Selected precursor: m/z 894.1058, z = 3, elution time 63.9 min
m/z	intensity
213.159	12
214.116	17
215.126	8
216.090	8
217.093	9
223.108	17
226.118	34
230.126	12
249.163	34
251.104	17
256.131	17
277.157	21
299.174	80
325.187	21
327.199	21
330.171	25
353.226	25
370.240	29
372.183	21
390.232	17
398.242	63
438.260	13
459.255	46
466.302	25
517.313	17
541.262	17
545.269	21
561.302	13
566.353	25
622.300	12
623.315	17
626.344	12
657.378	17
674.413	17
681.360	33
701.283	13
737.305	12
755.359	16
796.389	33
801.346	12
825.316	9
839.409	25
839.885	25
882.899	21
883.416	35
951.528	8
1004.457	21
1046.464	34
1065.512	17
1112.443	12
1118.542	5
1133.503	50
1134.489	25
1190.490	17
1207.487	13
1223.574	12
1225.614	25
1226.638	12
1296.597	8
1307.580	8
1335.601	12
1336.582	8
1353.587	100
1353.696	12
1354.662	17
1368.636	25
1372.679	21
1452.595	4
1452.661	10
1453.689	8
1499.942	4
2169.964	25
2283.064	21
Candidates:
1) IANVLYLESPAGVGYSYSDDQKYK (0.99)
Monoisotopic mass: 2679.3068 Da
Precursor error: -4.2 ppm
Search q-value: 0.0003
Precursor neutral mass: 2679.296 Da
Order not fixed by the main ion series: I1-N3, Y6-E8, S9-A11, D20-K24
Assignments: 681.360 [y5] | 796.389 [y6] | 883.416 [y7] | 1046.464 [y8] | 1133.503 [y9] | 1296.597 [y10] | 1353.587 [y11] | 1452.661 [y12] | 755.359 [y13++] | 882.899 [y16++] | 2169.964 [y19] | 2283.064 [y20] | 299.174 [b3] | 398.242 [b4] | 1335.601 [y11-H2O] | 1336.582 [y11-NH3] | 214.116 [int. GVG] | 226.118 [int. PAG] | 256.131 [int. SPA] | 325.187 [int. PAGV] | 327.199 [int. NVL] | 545.269 [int. PAGVGY]

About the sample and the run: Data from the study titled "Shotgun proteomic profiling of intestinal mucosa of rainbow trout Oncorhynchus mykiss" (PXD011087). The biological source of the sample is Oncorhynchus mykiss. Recorded for this sample: material: posterior intestinal mucosa; treatment: Yersinia ruckeri biotype 2 (A7959-11) bath exposure; time: 3 days post exposure; extract: FASP tryptic digest. The protease here was trypsin. These spectra were measured on TripleTOF 5600.